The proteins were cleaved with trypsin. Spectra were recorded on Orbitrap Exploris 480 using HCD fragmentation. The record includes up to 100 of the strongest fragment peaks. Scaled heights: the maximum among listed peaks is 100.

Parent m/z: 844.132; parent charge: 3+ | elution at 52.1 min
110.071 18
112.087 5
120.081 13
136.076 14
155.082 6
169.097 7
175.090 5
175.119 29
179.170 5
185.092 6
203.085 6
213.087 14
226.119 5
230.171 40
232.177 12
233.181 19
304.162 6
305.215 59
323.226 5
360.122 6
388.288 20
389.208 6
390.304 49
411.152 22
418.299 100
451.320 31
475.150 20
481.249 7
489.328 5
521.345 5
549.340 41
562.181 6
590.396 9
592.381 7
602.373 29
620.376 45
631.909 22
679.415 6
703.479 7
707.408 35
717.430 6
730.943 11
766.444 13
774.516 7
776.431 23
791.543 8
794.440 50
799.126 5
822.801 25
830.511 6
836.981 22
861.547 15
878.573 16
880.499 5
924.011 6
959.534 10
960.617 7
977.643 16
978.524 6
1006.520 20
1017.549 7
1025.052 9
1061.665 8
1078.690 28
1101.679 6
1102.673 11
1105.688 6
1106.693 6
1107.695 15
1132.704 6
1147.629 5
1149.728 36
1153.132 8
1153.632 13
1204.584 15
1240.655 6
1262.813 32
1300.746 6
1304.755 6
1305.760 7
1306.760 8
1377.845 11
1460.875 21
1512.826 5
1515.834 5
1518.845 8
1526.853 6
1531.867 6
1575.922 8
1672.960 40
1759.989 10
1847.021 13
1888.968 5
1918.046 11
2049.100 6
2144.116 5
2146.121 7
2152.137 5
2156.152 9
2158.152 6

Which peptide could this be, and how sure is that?
(+304.21)-IMASSPDM(+15.99)DLATVSALRK(+304.21)
How sure: 99%
Lower-ranked matches: none

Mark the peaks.
451.320 (y1), 791.543 (y4), 878.573 (y5), 977.643 (y6), 489.328 (y6²⁺), 1078.690 (y7), 1149.728 (y8), 1262.813 (y9), 631.909 (y9²⁺), 1377.845 (y10), 418.299 (b1), 549.340 (b2), 620.376 (b3), 707.408 (b4), 794.440 (b5), 1006.520 (b7), 590.396 (y2-NH3), 703.479 (y3-NH3), 774.516 (y4-NH3), 861.547 (y5-NH3), 960.617 (y6-NH3), 1061.665 (y7-NH3), 1132.704 (y8-NH3), 1460.875 (y11-CH4SO), 1672.960 (y13-CH4SO), 1759.989 (y14-CH4SO), 1847.021 (y15-CH4SO), 1918.046 (y16-CH4SO), 2049.100 (y17-CH4SO), 776.431 (b5-H2O), 1204.584 (b9-CH4SO), 390.304 (a1), 521.345 (a2), 592.381 (a3), 679.415 (a4), 766.444 (a5), 978.524 (a7), 822.801 (p-CH4SO³⁺), 175.090 (int MA-CO), 185.092 (int SP), 203.085 (int MA), 213.087 (int PD), 360.122 (int PDM(+15.99)), 475.150 (int PDM(+15.99)D), 112.087 (immonium R-NH3), 305.215 (whole tag)

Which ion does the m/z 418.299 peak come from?
What appears at m/z 418.299 is b1, namely the first residue (I), charge 1+.

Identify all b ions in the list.
b1, b2, b3, b4, b5 and b7.